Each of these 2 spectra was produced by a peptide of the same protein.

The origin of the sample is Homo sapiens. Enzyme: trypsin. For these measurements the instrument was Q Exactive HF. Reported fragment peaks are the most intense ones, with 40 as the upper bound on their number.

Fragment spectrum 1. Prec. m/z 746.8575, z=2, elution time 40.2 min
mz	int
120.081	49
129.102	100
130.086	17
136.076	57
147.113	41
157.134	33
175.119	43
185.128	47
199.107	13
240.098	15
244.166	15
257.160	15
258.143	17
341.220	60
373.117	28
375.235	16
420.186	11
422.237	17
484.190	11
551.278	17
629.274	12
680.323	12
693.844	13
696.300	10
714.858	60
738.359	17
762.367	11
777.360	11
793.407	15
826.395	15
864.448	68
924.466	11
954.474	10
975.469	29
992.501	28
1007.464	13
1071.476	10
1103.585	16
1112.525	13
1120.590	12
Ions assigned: y1 at 147.113; y3 at 422.237; y4 at 551.278; y5 at 680.323; y6 at 793.407; y7 at 864.448; y8 at 992.501; y9 at 1120.590; b3 at 373.117; b5 at 629.274; b9 at 1071.476; y1-H2O at 129.102; y1-NH3 at 130.086; y2-H2O at 257.160; y2-NH3 at 258.143; y8-NH3 at 975.469; b4-NH3 at 484.190; precursor-CH4SO++ at 714.858; internal-AL-CO at 157.134; internal-AL at 185.128; F immonium at 120.081
ID: [Gln->pyro-Glu]-QNM[Oxidation]KQALEEFQK
Match probability: 99%

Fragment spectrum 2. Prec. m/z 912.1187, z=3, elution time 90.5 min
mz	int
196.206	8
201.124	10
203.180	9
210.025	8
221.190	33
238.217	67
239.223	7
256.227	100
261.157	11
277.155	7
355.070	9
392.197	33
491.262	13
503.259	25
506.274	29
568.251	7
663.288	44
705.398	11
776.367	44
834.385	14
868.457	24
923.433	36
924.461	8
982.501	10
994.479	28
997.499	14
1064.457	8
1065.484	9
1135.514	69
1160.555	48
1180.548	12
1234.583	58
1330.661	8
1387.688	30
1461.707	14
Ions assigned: y2 at 261.157; y3 at 392.197; y4 at 491.262; y6 at 705.398; y7 at 868.457; y8 at 997.499; y9 at 1160.555; y11 at 1330.661; y12 at 1387.688; b7 at 834.385; b9 at 1064.457; b10 at 1135.514; b10++ at 568.251; b11 at 1234.583; b14 at 1461.707; internal-YI at 277.155
ID: DFGTHYITEAVLGGIYEYTLVMNK
Match probability: 99%

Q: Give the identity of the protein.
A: Complement component C8 beta chain (C8B, P07358).

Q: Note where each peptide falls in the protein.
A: DFGTHYITEAVLGGIYEYTLVMNK (339-362), QNMKQALEEFQK (487-498).

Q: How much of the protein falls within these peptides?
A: They cover 36 of 591 residues (6%).